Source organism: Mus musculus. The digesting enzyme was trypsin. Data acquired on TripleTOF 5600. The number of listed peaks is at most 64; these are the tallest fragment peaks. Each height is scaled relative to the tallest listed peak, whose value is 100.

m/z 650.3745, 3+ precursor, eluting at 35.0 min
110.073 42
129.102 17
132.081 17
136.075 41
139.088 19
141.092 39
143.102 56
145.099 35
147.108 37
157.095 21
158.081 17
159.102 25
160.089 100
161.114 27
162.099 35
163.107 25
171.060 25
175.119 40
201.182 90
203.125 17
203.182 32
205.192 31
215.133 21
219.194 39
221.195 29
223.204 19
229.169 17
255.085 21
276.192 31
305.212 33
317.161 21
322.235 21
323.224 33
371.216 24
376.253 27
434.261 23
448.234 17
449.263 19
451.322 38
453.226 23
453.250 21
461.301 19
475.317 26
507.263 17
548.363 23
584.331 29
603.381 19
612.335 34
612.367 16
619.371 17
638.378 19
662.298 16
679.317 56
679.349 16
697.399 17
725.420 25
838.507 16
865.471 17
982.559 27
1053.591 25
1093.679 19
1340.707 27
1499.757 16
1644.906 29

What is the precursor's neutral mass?
1948.102 Da = 3 × (m/z − 1.00728).

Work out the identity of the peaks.
y1 +R 175.119, y3 +FM 453.226, y5 +PE 679.317, b2 +[iTRAQ8plex]-SG 449.263, b3 +Y 612.335, b4 +L 725.420, b5 +L 838.507, y5-NH3 662.298, a3 584.331, imm(Y) 136.075, intact tag 305.212

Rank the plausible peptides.
[iTRAQ8plex]-SGYLLK[iTRAQ8plex]PEFMR [99%]

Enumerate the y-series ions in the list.
y1, y3 and y5.

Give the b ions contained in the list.
b2, b3, b4 and b5.